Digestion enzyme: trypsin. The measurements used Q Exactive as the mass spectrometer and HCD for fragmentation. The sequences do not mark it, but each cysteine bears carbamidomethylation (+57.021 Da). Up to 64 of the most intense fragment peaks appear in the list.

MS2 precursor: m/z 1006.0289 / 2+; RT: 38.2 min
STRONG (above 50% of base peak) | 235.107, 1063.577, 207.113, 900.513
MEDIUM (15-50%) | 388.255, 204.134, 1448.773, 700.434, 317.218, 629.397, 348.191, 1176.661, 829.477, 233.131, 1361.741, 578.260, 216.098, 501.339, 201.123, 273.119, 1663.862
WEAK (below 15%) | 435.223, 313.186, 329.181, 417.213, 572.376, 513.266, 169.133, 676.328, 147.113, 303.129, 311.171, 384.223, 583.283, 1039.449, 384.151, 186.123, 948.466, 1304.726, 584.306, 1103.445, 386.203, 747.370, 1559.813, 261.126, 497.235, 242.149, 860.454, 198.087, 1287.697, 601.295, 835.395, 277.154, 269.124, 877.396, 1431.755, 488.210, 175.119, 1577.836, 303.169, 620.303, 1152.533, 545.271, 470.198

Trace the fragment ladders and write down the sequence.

The precursor at m/z 1006.0289 with charge 2+ has a neutral mass of 2010.043 Da.

The y series goes from the C-terminus, and its starting value is water plus a proton (19.018):
y1 147.113: +128.095 = K
y2 204.134: +57.021 = G
y3 317.218: +113.084 = L/I
y4 388.255: +71.037 = A
y5 501.339: +113.084 = L/I
y6 572.376: +71.037 = A
y7 629.397: +57.021 = G
y8 700.434: +71.037 = A
y9 829.477: +129.043 = E
y10 900.513: +71.036 = A
y11 1063.577: +163.064 = Y
y12 1176.661: +113.084 = L/I
y13 1304.726: +128.065 = Q
y14 1361.741: +57.015 = G
y15 1448.773: +87.032 = S
y17 1663.862: +215.089 = a gap that may be N + T, or Q + S (this step gives no order)
Whole peptide (MH+) minus the last y ion: 347.19 = a gap, not read here

b ladder (N-terminus first), start = proton (1.007):
b2 235.107: +234.100 = a gap that may be A + Y, or F + S, or H + P (this step gives no order)
b3 348.191: +113.084 = L/I
b4 435.223: +87.032 = S
b 835.395: +400.172 = a gap, not read here

Across the two ladders, b 435.223 to the complement of y 1448.773: 128.06 = Q

So far the sequence reads {234.100}LSQSGQLYAEAGALALGK, with masses in place of the unread parts. Each L may be isoleucine.

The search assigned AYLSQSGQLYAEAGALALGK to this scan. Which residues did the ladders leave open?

234.100 Da is AY, whose residues add up to 234.100.
Its calculated mass is 2010.042 Da, and the precursor gives 2010.043.

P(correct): 99%
Matched peaks: y1 = 147.113; y2-18 = 186.123; internal SQ-18 = 198.087; internal LS = 201.123; y2 = 204.134; a2 = 207.113; internal SQ = 216.098; b2 = 235.107; internal QL = 242.149; internal QSG = 273.119; internal YL = 277.154; internal SQS = 303.129; internal LSQ-18 = 311.171; internal AGAL = 313.186; y3 = 317.218; internal LSQ = 329.181; b3 = 348.191; internal SGQL = 386.203; y4 = 388.255; b4-18 = 417.213; b4 = 435.223; y5 = 501.339; b5-18 = 545.271; y6 = 572.376; y7 = 629.397; y8 = 700.434; y9 = 829.477; b8 = 835.395; y10 = 900.513; y11 = 1063.577; y12 = 1176.661; y13-17 = 1287.697; y13 = 1304.726; y14 = 1361.741; y15-17 = 1431.755; y15 = 1448.773; y16-17 = 1559.813; y17 = 1663.862